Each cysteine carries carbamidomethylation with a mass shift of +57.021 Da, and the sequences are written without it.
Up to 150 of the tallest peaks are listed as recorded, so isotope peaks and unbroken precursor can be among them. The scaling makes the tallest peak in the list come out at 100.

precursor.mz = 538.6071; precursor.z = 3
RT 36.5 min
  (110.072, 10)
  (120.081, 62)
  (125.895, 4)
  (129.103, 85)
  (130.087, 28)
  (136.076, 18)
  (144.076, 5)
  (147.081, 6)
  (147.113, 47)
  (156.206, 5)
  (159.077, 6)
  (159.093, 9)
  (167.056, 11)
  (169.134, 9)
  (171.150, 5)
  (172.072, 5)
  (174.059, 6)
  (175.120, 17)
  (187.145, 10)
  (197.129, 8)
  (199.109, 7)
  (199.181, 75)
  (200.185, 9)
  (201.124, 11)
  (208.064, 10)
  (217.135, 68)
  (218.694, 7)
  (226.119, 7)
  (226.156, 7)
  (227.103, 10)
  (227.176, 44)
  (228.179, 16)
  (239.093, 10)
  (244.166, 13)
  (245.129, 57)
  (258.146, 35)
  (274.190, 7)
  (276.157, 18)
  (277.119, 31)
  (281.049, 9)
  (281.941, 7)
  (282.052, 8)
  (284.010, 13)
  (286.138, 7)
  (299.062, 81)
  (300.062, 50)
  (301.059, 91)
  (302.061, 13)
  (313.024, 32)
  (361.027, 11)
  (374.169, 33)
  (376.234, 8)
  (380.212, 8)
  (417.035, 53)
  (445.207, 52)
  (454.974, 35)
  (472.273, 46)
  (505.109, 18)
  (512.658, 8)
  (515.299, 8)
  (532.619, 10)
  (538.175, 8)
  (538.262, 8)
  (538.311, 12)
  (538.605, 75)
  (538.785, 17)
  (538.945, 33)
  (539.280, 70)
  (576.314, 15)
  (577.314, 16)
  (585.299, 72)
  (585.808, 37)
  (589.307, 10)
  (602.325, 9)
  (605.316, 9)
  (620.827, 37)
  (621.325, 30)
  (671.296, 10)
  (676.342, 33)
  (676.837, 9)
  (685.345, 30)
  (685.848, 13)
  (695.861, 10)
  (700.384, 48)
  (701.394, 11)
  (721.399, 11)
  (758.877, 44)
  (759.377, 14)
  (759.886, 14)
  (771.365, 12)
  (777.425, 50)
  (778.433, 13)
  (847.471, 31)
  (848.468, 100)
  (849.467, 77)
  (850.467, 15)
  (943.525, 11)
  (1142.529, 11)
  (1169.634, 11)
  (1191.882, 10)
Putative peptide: PFEAPEDKDLPVEK (almost certain)
Formula: C73H112N16O25 | Calculated monoisotopic mass: 1612.7985 Da | Precursor error: +0.6 ppm | Share of listed intensity explained: 41% | Protein's organism: Homo sapiens | Observed mass: 1612.799 Da | Stretches of unproven order: P5-E6, D7-K8, D9-L10, P11-V12
Ion assignments: 120.081 immonium F, 129.103 y1-18, 130.087 y1-17, 147.113 y1, 217.135 a2, 245.129 b2, 258.146 y2-18, 276.157 y2, 374.169 b3, 445.207 b4, 472.273 y4, 538.605 prec^3, 538.945 prec^3 iso1, 585.299 y10^2, 620.827 y11^2, 621.325 y11^2 iso1, 671.296 b6, 676.342 y12-18^2, 676.837 y12-18^2 iso1, 685.345 y12^2, 685.848 y12^2 iso1, 700.384 y6, 758.877 y13^2, 759.377 y13^2 iso1, 759.886 y13^2 iso2, 943.525 y8, 1142.529 b10

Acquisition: Taxonomy: Homo sapiens. The peptide ions were fragmented by HCD.